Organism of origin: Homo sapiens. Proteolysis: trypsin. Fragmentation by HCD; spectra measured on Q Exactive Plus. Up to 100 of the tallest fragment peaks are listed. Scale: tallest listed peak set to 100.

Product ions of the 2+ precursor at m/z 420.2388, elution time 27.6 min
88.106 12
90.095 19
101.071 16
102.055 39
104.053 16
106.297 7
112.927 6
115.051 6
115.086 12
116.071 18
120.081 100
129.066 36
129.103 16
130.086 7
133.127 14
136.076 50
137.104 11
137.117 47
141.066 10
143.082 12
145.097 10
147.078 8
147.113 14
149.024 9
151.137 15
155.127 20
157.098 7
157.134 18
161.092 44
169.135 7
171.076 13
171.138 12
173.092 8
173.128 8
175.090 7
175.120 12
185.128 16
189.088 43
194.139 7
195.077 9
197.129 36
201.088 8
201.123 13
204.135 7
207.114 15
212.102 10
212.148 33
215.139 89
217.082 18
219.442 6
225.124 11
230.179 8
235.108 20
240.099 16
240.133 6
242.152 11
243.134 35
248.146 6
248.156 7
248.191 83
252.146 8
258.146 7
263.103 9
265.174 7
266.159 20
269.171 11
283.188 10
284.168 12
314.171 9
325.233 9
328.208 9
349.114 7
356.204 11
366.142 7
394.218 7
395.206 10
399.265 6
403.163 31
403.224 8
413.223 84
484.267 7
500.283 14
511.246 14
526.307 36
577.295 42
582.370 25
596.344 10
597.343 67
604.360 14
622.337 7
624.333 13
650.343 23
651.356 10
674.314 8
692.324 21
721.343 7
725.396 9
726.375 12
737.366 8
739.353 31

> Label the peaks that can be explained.
- 102.055: a1
- 137.117: y1-H2O
- 155.127: y1
- 207.114: y4^2
- 215.139: a2
- 225.124: b2-H2O
- 240.133: int(LGS-H2O)
- 242.152: int(ALG)
- 243.134: b2
- 252.146: y2-NH3
- 258.146: int(LGS)
- 269.171: y2
- 314.171: b3
- 356.204: y3
- 413.223: y4
- 526.307: y5
- 597.343: y6

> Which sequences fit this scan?
  ELALGSNK[+8.0142]	almost certain, 99%

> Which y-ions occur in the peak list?
y1, y2, y3, y4, y5 and y6.

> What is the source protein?
Ribonuclease inhibitor (RNH1, P13489), residues 231 to 238.